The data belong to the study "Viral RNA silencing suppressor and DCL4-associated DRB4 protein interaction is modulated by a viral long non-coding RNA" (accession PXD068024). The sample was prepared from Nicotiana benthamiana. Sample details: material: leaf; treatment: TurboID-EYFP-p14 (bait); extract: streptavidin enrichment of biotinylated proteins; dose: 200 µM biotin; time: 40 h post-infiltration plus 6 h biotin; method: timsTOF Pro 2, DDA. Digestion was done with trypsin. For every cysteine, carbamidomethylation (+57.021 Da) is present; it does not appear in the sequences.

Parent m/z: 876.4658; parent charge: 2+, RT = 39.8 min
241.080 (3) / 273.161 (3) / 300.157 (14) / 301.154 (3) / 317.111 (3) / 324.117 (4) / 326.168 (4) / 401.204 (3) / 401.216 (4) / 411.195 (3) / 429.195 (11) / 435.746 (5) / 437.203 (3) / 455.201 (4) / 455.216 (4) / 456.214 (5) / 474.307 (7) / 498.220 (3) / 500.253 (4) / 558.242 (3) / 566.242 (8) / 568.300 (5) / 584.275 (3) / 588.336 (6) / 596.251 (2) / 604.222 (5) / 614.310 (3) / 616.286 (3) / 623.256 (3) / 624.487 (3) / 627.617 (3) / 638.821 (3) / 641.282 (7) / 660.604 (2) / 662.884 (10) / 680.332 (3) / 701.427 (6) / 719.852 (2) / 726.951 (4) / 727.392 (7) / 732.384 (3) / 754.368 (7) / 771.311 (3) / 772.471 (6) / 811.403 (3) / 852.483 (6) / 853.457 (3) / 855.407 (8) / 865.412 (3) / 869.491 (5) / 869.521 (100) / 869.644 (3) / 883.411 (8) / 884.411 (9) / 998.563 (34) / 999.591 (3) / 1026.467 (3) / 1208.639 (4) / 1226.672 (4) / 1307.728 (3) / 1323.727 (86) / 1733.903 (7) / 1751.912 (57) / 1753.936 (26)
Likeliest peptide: LGEEPDLEPALNSVLR
Estimated confidence: confident
Next best: none found
Calculated mass: 1750.9101 Da; Precursor mass error: +3.9 ppm; Share of listed intensity explained: 68%; Cleavages seen: 10 of 15; Stretches of unproven order: L1-E3, S13-R16
Explained peaks: 869.521 y8, 1323.727 y12, 1751.912 precursor, 998.563 y9, 300.157 b3, 429.195 b4, 884.411 b8 13C, 883.411 b8, 855.407 a8, 474.307 y4, 641.282 b6, 754.368 b7, 588.336 y5, 852.483 y8-NH3, 772.471 y7, 701.427 y6, 1226.672 y11, 455.216 int. EPDL, 623.256 b6-H2O, 811.403 y15-NH3^2, 411.195 b4-H2O, 401.204 a4